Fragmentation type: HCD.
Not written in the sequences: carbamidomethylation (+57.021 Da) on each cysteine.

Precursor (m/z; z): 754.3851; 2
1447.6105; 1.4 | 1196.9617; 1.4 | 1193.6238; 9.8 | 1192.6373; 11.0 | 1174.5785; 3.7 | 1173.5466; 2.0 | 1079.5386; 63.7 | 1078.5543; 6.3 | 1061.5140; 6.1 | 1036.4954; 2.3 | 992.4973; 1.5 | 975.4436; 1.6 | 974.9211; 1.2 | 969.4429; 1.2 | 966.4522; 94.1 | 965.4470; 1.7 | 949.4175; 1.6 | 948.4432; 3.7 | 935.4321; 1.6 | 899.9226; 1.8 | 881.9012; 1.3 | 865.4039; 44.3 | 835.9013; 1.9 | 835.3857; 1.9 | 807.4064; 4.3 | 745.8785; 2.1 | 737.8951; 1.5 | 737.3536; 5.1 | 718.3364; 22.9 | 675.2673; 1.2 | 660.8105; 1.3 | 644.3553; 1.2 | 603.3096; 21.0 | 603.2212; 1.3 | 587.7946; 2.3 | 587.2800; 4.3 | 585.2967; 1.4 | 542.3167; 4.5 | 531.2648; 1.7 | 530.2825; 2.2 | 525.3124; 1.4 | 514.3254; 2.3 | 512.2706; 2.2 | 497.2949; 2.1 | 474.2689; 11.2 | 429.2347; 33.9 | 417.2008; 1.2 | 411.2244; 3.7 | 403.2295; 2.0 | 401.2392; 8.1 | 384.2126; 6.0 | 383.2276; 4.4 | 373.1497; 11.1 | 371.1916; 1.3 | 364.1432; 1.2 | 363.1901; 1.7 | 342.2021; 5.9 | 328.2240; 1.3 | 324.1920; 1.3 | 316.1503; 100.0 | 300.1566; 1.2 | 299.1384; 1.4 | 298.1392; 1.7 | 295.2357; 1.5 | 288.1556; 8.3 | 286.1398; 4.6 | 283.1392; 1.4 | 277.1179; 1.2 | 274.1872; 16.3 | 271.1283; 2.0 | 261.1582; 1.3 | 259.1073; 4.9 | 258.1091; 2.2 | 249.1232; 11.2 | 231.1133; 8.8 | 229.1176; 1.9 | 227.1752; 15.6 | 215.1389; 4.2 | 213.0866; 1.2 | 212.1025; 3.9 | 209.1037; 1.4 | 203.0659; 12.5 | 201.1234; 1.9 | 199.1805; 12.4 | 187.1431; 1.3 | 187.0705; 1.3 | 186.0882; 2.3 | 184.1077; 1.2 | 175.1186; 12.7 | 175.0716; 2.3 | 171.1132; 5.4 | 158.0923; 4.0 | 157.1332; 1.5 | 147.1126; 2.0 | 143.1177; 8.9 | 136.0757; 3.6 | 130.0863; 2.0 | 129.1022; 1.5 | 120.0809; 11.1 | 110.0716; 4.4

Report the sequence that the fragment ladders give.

The neutral mass is 1506.756 Da for the 2+ precursor at m/z 754.3851.

Reading from the C-terminal end, the y series starts at water plus a proton (19.018):
y1 175.1186: +156.1008 = R
y2 274.1872: +99.0686 = V
y3 403.2295: +129.0423 = E
y4 474.2689: +71.0394 = A
y5 603.3096: +129.0407 = E
y6 718.3364: +115.0268 = D
y7 865.4039: +147.0675 = F
y8 966.4522: +101.0483 = T
y9 1079.5386: +113.0864 = L/I
Intact peptide (MH+) less the final y ion: 428.22 = an open gap

b ions, from the N-terminus, starting at a proton (1.007):
b2 203.0659: +202.0586 = a gap that fits A + M, or D + S (order open)
b3 316.1503: +113.0844 = L/I
b4 429.2347: +113.0844 = L/I
b5 542.3167: +113.0820 = L/I

Reading, N- to C-terminus: (202.0586 Da)LLLTFDEAEVR (unresolved stretches are given as masses). Leu and Ile weigh the same, so both are written L.

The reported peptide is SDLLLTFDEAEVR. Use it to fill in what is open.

SD weighs 202.059, for the gap of 202.0586.
The whole peptide comes to 1506.757 Da, against 1506.756 measured.

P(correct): 0.99
Matched peaks: {"b3": 316.1503, "y8": 966.4522, "y9": 1079.5386, "y7": 865.4039, "b4": 429.2347, "y6": 718.3364, "y5": 603.3096, "y2": 274.1872, "int. LL": 227.1752, "y1": 175.1186, "b2": 203.0659, "int. LL-28": 199.1805, "int. TF": 249.1232, "y4": 474.2689, "F immonium": 120.0809, "int. TF-18": 231.1133, "a3": 288.1556, "a4": 401.2392, "int. DLL": 342.2021, "b5": 542.3167, "int. LT": 215.1389, "y1-17": 158.0923, "y8-18": 948.4432, "b4-18": 411.2244, "a5": 514.3254, "a2": 175.0716, "precursor-17^2": 745.8785, "y3": 403.2295, "int. DL": 229.1176, "int. DL-28": 201.1234, "b3-18": 298.1392, "y9-18^2": 531.2648, "y8-17": 949.4175, "y5-18": 585.2967, "int. LT-28": 187.1431, "int. LLT": 328.2240, "int. AEV": 300.1566, "y11-18^2": 644.3553}